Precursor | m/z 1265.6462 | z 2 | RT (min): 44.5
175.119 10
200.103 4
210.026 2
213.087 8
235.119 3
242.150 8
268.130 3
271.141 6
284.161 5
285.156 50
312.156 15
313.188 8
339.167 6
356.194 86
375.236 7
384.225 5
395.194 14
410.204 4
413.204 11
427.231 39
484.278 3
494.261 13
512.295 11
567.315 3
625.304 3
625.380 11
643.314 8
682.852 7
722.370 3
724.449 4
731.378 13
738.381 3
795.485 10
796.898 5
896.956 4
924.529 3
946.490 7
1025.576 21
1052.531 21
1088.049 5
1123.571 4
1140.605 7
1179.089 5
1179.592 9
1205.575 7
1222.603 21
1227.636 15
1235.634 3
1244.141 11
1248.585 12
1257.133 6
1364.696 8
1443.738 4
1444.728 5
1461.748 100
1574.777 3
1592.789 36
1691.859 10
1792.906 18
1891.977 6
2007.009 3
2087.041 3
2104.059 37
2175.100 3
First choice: [Carbamyl]-LQAAPDVTVMPHSDTEAVIHTVR, fairly high
Modified residues: carbamylation on the N-terminus | Chemical formula: C108H176N32O36S | Calculated mass: 2529.2646 Da | Precursor error: +5.2 ppm | Bonds covered: 20 of 22 | Residues the ladder does not order: L1-Q2, T21-V22
Fragment annotation:
m/z 175.119: y1
m/z 200.103: QA internal
m/z 213.087: PD internal
m/z 235.119: PH internal
m/z 268.130: b2-NH3
m/z 271.141: QAA internal
m/z 285.156: b2
m/z 312.156: PDV internal
m/z 339.167: b3-NH3
m/z 356.194: b3
m/z 375.236: y3
m/z 410.204: b4-NH3
m/z 413.204: PDVT internal
m/z 427.231: b4
m/z 512.295: y4
m/z 625.380: y5
m/z 643.314: PDVTVM internal
m/z 682.852: y12++
m/z 722.370: y13-H2O++
m/z 724.449: y6
m/z 731.378: y13++
m/z 738.381: b7
m/z 795.485: y7
m/z 796.898: y14++
m/z 896.956: y16++
m/z 924.529: y8
m/z 946.490: y17++
m/z 1025.576: y9
m/z 1052.531: y19++
m/z 1088.049: y20++
m/z 1123.571: y21++
m/z 1140.605: y10
m/z 1179.089: y22-NH3++
m/z 1179.592: y22-NH3++ M+1
m/z 1227.636: y11
m/z 1257.133: prec-NH3++
m/z 1364.696: y12
m/z 1443.738: y13-H2O
m/z 1444.728: y13-NH3
m/z 1461.748: y13
m/z 1574.777: y14-H2O
m/z 1592.789: y14
m/z 1691.859: y15
m/z 1792.906: y16
m/z 1891.977: y17
m/z 2007.009: y18
m/z 2087.041: y19-NH3
m/z 2104.059: y19
m/z 2175.100: y20

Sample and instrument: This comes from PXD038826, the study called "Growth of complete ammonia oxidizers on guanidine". Sample organism: Candidatus Nitrospira inopinata. Peptides were produced with trypsin as the protease. The spectra come from Q Exactive HF, and fragmentation was by HCD.